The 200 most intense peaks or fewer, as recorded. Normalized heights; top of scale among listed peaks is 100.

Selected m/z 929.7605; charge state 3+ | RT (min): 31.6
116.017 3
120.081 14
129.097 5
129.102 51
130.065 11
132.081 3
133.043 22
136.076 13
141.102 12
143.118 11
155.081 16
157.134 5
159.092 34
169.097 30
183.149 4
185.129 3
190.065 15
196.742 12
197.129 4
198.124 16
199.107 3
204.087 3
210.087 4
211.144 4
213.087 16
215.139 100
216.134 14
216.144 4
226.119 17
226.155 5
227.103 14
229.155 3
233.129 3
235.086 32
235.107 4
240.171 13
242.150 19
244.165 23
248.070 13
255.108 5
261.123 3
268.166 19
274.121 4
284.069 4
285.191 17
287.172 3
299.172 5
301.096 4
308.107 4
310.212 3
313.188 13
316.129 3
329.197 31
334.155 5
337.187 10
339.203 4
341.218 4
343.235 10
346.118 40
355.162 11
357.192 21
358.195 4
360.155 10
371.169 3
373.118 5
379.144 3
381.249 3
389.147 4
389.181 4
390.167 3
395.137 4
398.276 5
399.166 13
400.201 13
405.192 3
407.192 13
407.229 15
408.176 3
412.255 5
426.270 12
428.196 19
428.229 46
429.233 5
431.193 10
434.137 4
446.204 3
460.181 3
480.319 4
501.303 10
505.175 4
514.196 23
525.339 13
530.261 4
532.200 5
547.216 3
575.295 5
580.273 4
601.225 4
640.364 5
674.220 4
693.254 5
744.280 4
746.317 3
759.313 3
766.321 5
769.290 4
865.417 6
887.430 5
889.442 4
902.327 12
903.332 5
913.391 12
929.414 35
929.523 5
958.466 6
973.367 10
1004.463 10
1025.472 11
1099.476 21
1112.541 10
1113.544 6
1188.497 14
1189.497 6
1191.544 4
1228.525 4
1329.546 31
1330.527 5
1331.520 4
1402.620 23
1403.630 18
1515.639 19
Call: ALGALVDSC(cam)APGLC(cam)PDWDSWDASKPV, probability 99%
Modifications: carbamidomethylation on C9 and carbamidomethylation on C14
Chemical formula: C122H183N31O40S2
Calculated monoisotopic mass: 2786.2680 Da
Mass error: -3.0 ppm
Bonds covered: 15 of 25
From protein: Filamin-A (FLNA, P21333)
Protein positions: 197-222
Measured neutral mass: 2786.260 Da
Order taken from the database: A1-L2, S8-C9, P11-G12, L13-C14, P15-W17, S19-D21, A22-S23, P25-V26
Ions assigned:
133.04 immonium C(cam)
157.13 a2
159.09 immonium W
185.13 b2
197.13 y2-H2O
215.14 y2
216.14 y2 M+1
226.12 internal APG
242.15 b3
268.17 internal PGL
285.19 a4
287.17 internal ASK
313.19 b4
339.20 internal APGL
341.22 internal GALV
343.24 y3
373.12 internal C(cam)PD
389.15 internal WDS
398.28 a5
399.17 internal PDW
412.26 y4-H2O
426.27 b5
428.20 internal PGLC(cam)
434.14 internal DSC(cam)A
460.18 internal SWDA
501.30 y5
514.20 internal PDWD
525.34 b6
601.23 internal PDWDS
640.36 b7
887.43 b9
889.44 y8
958.47 b10
1004.46 y9
1112.54 b12
1113.54 b12 M+1
1402.62 y12
1403.63 y12 M+1

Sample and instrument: The sample derives from Homo sapiens. The protein sample was treated with trypsin for digestion. The instrument in this experiment was Q Exactive HF.